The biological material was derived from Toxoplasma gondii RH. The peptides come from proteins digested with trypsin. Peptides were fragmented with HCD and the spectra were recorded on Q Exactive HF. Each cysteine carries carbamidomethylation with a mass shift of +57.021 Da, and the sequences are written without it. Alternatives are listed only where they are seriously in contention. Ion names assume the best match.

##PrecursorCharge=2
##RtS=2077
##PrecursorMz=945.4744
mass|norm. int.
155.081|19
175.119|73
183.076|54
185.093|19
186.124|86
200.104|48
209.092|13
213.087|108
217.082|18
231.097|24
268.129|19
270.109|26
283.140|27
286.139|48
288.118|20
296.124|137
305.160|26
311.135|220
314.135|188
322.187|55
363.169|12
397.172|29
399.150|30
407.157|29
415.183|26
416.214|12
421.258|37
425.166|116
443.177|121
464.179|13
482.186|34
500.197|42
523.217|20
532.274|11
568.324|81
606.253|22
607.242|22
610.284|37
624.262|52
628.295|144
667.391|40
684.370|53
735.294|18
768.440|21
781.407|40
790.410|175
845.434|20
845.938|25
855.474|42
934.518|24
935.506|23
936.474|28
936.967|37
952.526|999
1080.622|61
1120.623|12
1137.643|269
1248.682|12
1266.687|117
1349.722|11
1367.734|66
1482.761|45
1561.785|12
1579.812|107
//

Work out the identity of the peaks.
175.12 is y1+ +R | 322.19 is y2+ +F | 421.26 is y3+ +V | 568.32 is y4+ +F | 667.39 is y5+ +V | 768.44 is y6+ +T | 855.47 is y7+ +S | 952.53 is y8+ +P | 1080.62 is y9+ +K | 1137.64 is y10+ +G | 1266.69 is y11+ +E | 1367.73 is y12+ +T | 684.37 is y12++ | 1482.76 is y13+ +D | 1579.81 is y14+ +P | 790.41 is y14++ | 183.08 is b2+ +(-17.03)-QA | 311.14 is b3+ +Q | 523.22 is b5+ +PD | 624.26 is b6+ +T | 305.16 is y2-NH3+ | 934.52 is y8-H2O+ | 935.51 is y8-NH3+ | 1120.62 is y10-NH3+ | 1248.68 is y11-H2O+ | 1349.72 is y12-H2O+ | 781.41 is y14-H2O++ | 845.43 is y15-H2O++ | 606.25 is b6-H2O+ | 607.24 is b6-NH3+ | 735.29 is b7-H2O+ | 155.08 is a2+ | 283.14 is a3+ | 936.47 is prec-H2O++ | 936.97 is prec-NH3++ | 185.09 is internal PS | 186.12 is internal GK | 200.10 is internal AQ | 213.09 is internal PD | 217.08 is internal DT | 231.10 is internal TE | 268.13 is internal PST-H2O | 270.11 is internal TEG-H2O | 286.14 is internal PST | 288.12 is internal TEG | 296.12 is internal PDT-H2O | 314.14 is internal PDT | 416.21 is internal TEGK | 443.18 is internal PDTE | 500.20 is internal PDTEG | 532.27 is internal PSTVF | 628.30 is internal PDTEGK | 845.94 is y15-H2O++ M+1

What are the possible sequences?
(-17.03)-QAQPDTEGKPSTVFVFR
Confidence: near certain